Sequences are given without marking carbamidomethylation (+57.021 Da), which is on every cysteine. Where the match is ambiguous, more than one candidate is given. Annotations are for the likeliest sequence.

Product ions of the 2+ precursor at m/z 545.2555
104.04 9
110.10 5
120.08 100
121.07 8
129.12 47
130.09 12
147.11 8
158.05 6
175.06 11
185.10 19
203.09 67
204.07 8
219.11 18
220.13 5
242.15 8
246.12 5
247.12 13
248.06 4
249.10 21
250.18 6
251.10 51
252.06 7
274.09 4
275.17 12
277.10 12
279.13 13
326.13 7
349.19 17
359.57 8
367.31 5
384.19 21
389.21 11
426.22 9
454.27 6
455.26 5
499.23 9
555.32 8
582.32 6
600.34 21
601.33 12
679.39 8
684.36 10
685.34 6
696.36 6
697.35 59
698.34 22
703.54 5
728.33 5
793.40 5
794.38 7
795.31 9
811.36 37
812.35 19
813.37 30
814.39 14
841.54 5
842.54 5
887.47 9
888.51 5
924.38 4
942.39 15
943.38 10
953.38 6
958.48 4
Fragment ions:
185.10 y1
384.19 y3
499.23 y4
600.34 y5
697.35 y6
349.19 y6^2
811.36 y7
942.39 y8
279.13 b2
582.32 y5-H2O
793.40 y7-H2O
794.38 y7-NH3
924.38 y8-H2O
251.10 a2
104.04 immonium M
698.34 y6+i
812.35 y7+i
943.38 y8+i
Shortlist:
* FMNPTDQAR[+10.0083] (confidence 99%)
Precursor mass error: +1.5 ppm
From protein: WW domain-binding protein 11 (WBP11, Q9Y2W2)
Location: 14-22
Organism: Homo sapiens
Precursor neutral mass: 1088.496 Da

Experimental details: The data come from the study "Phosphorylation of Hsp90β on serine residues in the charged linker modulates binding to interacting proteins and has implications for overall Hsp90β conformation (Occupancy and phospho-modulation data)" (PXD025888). The analysed material came from Homo sapiens. The spectra were recorded on Orbitrap Fusion. Fragment tolerance: 0.5 m/z.